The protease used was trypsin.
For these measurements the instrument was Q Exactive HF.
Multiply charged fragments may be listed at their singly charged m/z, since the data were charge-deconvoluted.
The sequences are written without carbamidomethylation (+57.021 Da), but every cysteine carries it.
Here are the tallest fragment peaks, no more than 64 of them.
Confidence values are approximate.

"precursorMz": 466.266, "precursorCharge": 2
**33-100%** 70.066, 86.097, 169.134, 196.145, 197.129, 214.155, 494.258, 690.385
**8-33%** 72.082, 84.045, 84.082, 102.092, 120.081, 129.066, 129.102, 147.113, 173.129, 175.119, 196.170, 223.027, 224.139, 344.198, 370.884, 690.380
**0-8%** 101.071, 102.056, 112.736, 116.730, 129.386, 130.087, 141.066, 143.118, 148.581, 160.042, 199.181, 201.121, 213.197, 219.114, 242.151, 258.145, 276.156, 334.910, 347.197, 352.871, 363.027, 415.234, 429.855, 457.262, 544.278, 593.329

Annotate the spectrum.
y1	147.113
y2	276.156
y3	347.197
y4	494.258
y5	593.329
y6	690.380
b2	242.151
y1-H2O	129.102
y1-NH3	130.087
y2-H2O	258.145
b2-H2O	224.139
a1	101.071
a2	214.155
precursor-H2O^2	457.262
int PVF	344.198
int PVFA	415.234
int PVFAE	544.278
immonium P	70.066
immonium V	72.082
immonium E-H2O	84.045
immonium K-NH3	84.082
immonium L/I	86.097
immonium E	102.056
immonium F	120.081

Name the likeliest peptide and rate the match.
  QLPVFAEK | 0.99

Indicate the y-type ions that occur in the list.
y1, y2, y3, y4, y5 and y6.